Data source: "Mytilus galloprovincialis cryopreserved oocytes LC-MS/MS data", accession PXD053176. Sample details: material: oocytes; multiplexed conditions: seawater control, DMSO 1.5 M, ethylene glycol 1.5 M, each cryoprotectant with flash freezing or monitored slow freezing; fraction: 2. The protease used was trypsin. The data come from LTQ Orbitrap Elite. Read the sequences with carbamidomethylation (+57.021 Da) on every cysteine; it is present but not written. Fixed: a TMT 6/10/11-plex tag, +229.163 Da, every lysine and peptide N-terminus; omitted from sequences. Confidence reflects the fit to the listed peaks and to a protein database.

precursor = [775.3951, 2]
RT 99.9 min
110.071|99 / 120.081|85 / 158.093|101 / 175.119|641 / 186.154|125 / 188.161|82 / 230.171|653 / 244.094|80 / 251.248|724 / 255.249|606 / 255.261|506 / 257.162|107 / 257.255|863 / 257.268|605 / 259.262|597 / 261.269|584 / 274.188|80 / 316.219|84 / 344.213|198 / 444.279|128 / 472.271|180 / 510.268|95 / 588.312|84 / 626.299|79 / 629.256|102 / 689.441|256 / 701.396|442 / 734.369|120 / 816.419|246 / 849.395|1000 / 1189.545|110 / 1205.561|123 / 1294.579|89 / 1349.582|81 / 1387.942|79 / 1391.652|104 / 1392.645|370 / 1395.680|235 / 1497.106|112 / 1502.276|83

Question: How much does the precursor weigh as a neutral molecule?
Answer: 1548.776 Da = 2 × (m/z − 1.00728).

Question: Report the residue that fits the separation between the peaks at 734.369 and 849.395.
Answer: A residue mass of 115.027, that of aspartate (D), matches the observed gap of 115.026.

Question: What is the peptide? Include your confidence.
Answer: NQFDDINEAVR 99%

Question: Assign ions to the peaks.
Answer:
  175.119 y1 +R
  274.188 y2 +V
  588.312 y5 +NEA
  701.396 y6 +I
  816.419 y7 +D
  344.213 b1 +N
  472.271 b2 +Q
  734.369 b4 +FD
  849.395 b5 +D
  1205.561 b8 +INE
  158.093 y1-NH3
  257.162 y2-NH3
  1189.545 y10-NH3
  316.219 a1
  444.279 a2
  120.081 imm. F
  230.171 tag ion

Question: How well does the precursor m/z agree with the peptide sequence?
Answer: The error is +1.4 ppm relative to the theoretical m/z of 775.3940.